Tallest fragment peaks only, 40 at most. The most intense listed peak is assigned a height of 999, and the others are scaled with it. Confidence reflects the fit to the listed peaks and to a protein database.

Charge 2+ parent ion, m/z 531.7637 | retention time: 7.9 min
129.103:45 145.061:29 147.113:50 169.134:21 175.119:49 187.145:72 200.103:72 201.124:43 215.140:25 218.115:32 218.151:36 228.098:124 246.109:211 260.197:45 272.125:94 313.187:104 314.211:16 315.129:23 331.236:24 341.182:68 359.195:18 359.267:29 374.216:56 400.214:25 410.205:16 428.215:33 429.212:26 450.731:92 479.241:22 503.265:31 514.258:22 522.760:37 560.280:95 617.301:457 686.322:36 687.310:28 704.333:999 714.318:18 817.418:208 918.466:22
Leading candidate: SGTLSGGEAQR
Chance of being right: 99%
Mods: none
Formula: C41H71N15O18
Calculated mass: 1061.5102 Da
Precursor mass error: +2.5 ppm
Matched intensity: 83%
Cleavages seen: 7 of 10
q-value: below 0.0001
Protein: UvrABC system protein A (uvrA, Q6LZA0)
Protein's organism: Methanococcus maripaludis
Precursor neutral mass: 1061.513 Da
Annotation: 704.333 y7; 617.301 y6; 246.109 b3; 817.418 y8; 228.098 b3-H2O; 560.280 y5; 450.731 y9-H2O^2; 187.145 internal TL-CO; 200.103 internal AQ; 341.182 b4-H2O; 374.216 y3; 175.119 y1; 201.124 internal LS; 522.760 precursor-H2O^2; 686.322 y7-H2O; 428.215 b5-H2O; 218.115 a3; 145.061 b2; 687.310 y7-NH3; 215.140 internal TL; 315.129 internal GGEA; 918.466 y9; 479.241 y10-H2O^2; 359.195 b4

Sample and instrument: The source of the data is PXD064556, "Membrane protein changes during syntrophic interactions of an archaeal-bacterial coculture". Species in the dataset: Nitratidesulfovibrio vulgaris str. Hildenborough and Methanococcus maripaludis S2. Proteolysis: trypsin. Instrument: Orbitrap Exploris 480 (fragmentation by HCD).